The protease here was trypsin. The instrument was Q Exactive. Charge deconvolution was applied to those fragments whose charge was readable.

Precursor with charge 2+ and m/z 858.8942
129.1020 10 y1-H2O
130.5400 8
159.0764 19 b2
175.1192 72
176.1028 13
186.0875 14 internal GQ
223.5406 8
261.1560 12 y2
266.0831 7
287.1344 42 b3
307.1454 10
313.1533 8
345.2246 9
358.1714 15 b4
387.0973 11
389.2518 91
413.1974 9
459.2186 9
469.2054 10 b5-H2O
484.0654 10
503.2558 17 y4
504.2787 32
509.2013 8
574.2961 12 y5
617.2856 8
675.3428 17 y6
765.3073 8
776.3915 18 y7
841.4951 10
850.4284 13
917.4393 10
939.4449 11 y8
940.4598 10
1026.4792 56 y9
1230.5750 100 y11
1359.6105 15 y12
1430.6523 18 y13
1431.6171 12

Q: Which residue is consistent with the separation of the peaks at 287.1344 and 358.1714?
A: The two peaks differ by 71.0370; this matches alanine (A), residue mass 71.0371.

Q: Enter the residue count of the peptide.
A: The peptide is 16 residues long.

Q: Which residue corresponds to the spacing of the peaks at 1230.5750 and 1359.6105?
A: The step is 129.0355; glutamate (E) has residue mass 129.0426 and matches it.

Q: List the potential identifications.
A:
1) TGQAEGFSYTTANQNK [99%]

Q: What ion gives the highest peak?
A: m/z 1230.5750 represents y11, namely the last 11 residues (GFSYTTANQNK), charge 1+.

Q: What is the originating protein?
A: Cytochrome c domain-containing protein (NEMVEDRAFT_v1g164353, A7RZ03), residues 41 to 56.